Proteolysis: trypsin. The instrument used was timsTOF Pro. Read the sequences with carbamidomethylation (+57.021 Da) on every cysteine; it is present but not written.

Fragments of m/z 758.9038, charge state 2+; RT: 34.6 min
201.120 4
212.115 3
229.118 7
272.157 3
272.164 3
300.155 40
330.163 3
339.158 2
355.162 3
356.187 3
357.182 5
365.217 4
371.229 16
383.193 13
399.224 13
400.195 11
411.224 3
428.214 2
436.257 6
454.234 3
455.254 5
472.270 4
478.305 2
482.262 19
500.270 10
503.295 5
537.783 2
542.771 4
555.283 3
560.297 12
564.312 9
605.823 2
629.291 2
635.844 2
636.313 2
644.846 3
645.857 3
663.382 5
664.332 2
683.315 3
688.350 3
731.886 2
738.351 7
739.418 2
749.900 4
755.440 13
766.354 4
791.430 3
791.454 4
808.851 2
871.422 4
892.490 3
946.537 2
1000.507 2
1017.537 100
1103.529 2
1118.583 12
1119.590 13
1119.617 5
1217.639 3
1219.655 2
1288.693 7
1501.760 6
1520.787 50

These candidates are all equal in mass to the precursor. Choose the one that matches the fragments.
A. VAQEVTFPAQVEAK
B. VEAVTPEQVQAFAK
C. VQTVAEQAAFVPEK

B, which is VEAVTPEQVQAFAK. Matching b and y ions: 1 for A, 14 for B and 1 for C.

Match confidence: almost certain
Fragment annotation:
* 1017.537 = y9
* 300.155 = b3
* 482.262 = b5-H2O
* 371.229 = a4
* 399.224 = b4
* 1119.590 = y10 13C
* 1118.583 = y10
* 500.270 = b5
* 564.312 = y5
* 229.118 = b2
* 1288.693 = y12
* 436.257 = y4
* 663.382 = y6
* 201.120 = a2
* 749.900 = precursor-H2O²⁺
* 365.217 = y3
* 272.164 = a3
* 355.162 = PEQ internal
* 791.430 = y7
* 1217.639 = y11
* 644.846 = y12²⁺
* 1000.507 = y9-NH3
* 635.844 = y12-H2O²⁺